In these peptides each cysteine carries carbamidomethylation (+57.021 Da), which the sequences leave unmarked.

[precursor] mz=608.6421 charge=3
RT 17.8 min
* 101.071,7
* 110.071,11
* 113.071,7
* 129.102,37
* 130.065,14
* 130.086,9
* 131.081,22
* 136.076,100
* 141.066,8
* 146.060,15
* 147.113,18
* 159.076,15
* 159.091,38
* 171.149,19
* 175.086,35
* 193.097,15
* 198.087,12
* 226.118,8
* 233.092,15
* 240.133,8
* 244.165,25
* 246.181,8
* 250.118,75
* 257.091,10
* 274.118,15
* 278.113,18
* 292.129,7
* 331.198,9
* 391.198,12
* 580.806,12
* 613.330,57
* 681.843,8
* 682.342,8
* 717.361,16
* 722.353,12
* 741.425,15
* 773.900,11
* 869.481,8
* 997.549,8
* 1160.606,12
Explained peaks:
Y immonium 136.076
a2 250.118
y6 613.330
W immonium 159.091
y1-H2O 129.102
y2 244.165
b2 278.113
y1 147.113
y12++ 717.361
internal-AW(+15.99) 274.118
y7 741.425
y10++ 580.806
y10 1160.606
b3 391.198
y13++ 773.900
y3 331.198
y1-NH3 130.086
y8 869.481
y11++ 13C 682.342
y11++ 681.843
y9 997.549
Q immonium 101.071
internal-YQ 292.129
Peptide call: NYLAW(+15.99)YQQKPGQSPK
Confidence in the match: 90%
Also possible: nothing close
PTMs: oxidation on W5
Theoretical neutral mass: 1822.9002 Da
Mass error: +2.3 ppm
Explained intensity: 69%
Precursor neutral mass: 1822.904 Da
Order not shown by the fragments: N1-Y2, P10-Q12

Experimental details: enzyme=trypsin. The mass spectrometer used was Q Exactive HF, with HCD as the fragmentation method.